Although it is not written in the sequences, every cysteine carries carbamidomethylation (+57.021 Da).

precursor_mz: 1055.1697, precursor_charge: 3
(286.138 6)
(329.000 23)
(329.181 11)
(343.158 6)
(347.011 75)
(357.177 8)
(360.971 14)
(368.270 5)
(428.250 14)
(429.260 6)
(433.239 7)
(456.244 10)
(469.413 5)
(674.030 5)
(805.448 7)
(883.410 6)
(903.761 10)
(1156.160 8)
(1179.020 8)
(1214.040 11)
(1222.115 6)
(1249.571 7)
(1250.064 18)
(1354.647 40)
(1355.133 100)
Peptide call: VADGLPLAASMQEDEQSGRDLQQYQSQAK
Confidence: fairly high
Mods: none | Molecular formula: C131H211N39O50S | Precursor error: -0.5 ppm | Intensity explained: 35% | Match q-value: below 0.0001 | Neutral mass: 3162.487 Da | Residues whose order the peaks leave open: V1-D3, P6-L7, A9-D14, E15-Q25, S26-K29
Peak assignments: 433.239 -> y4, 883.410 -> y15++, 1214.040 -> y21++, 1249.571 -> y22++, 1354.647 -> y24++, 286.138 -> b3, 343.158 -> b4, 456.244 -> b5, 329.181 -> y3-NH3, 428.250 -> a5, 357.177 -> int DLQ, 1250.064 -> y22++ iso1

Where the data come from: Species listed for the study: Homo sapiens and Mus musculus. The digesting enzyme was trypsin. The peptides were measured on Q Exactive.